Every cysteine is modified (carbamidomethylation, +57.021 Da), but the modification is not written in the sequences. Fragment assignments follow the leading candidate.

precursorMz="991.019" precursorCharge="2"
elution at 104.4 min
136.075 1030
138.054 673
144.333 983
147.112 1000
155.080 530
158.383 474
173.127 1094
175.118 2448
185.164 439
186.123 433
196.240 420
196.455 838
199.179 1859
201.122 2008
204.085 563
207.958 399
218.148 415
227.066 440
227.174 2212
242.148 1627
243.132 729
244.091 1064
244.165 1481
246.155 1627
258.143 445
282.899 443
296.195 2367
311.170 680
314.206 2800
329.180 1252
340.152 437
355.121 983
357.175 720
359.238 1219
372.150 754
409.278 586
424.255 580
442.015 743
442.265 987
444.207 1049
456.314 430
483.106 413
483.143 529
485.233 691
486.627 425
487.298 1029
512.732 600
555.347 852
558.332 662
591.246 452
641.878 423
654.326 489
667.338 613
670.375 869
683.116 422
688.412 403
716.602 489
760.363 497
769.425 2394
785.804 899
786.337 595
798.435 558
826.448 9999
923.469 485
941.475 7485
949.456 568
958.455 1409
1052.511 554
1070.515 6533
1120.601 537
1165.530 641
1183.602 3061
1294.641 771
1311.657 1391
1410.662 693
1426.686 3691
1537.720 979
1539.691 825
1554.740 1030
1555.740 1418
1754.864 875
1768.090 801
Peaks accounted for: 175.118 (y1), 246.155 (y2), 359.238 (y3), 487.298 (y4), 558.332 (y5), 769.425 (y7), 826.448 (y8), 941.475 (y9), 1070.515 (y10), 1183.602 (y11), 1311.657 (y12), 1426.686 (y13), 1554.740 (y14), 1754.864 (y16), 227.174 (b2), 314.206 (b3), 555.347 (b5), 670.375 (b6), 798.435 (b7), 1052.511 (y10-H2O), 1294.641 (y12-NH3), 1537.720 (y14-NH3), 296.195 (b3-H2O), 409.278 (b4-H2O), 199.179 (a2), 155.080 (GP internal), 173.127 (LS-CO internal), 201.122 (LS internal), 242.148 (LQ internal), 243.132 (LE internal), 244.091 (QD internal), 311.170 (SLQ-H2O internal), 329.180 (SLQ internal), 357.175 (LQD internal), 372.150 (QDQ internal), 442.265 (LSLQ internal), 444.207 (SLQD internal), 485.233 (LQDQ internal), 1555.740 (y14+i)
Candidates, best first:
1. ILSLQDQLEN(+0.98)GPNAQLAR [99%]
PTMs: deamidation on N10
Formula: C84H141N25O30
Monoisotopic mass: 1980.0276 Da
Share of listed intensity explained: 73%
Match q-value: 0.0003
From protein: Ribosome binding protein 1a (RRBP1, A0A671YV38)

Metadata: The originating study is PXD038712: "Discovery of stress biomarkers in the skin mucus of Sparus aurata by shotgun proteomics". Species sampled: Sparus aurata. Conditions of this sample: material: skin mucus; treatment: hypoxia. The protease used was trypsin. Instrument of acquisition: Q Exactive.